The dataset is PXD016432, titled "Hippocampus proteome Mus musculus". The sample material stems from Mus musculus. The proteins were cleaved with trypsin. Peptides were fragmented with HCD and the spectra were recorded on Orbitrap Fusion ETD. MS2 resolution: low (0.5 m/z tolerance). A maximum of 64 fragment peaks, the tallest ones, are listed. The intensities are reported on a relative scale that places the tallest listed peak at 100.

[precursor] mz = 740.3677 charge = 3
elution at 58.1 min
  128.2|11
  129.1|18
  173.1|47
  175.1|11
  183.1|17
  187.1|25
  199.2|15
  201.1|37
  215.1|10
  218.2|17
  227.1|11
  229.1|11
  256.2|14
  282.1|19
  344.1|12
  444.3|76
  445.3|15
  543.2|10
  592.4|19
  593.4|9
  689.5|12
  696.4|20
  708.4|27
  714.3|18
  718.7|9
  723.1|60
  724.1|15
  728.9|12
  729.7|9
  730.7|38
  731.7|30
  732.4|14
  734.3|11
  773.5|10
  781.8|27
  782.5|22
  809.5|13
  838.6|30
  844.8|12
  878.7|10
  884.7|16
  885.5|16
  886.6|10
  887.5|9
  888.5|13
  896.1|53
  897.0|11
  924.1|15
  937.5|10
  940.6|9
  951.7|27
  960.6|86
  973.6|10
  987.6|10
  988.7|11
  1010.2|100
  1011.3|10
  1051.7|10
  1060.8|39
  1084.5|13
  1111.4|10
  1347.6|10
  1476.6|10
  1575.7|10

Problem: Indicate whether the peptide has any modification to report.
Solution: Negative.

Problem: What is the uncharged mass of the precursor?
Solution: Using (m/z − 1.00728) × 3, the mass is 2218.081 Da.

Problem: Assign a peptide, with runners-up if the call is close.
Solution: VTVEDLFSEDFKIHDPEAK
Confidence in the match: 99%

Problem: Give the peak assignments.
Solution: 129.1 = y1-18; 173.1 = a2; 183.1 = b2-18; 201.1 = b2; 218.2 = y2; 282.1 = b3-18; 444.3 = y4; 445.3 = y4 iso1; 543.2 = y9(2+); 696.4 = y6; 708.4 = y12(2+); 734.3 = parent-18(3+); 781.8 = y13(2+); 809.5 = y7; 838.6 = y14(2+); 888.5 = b15(2+); 896.1 = y15(2+); 937.5 = y8; 951.7 = y16-18(2+); 960.6 = y16(2+); 1010.2 = y17(2+); 1051.7 = y18-18(2+); 1060.8 = y18(2+); 1084.5 = y9

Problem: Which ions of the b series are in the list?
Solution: b2 and b15.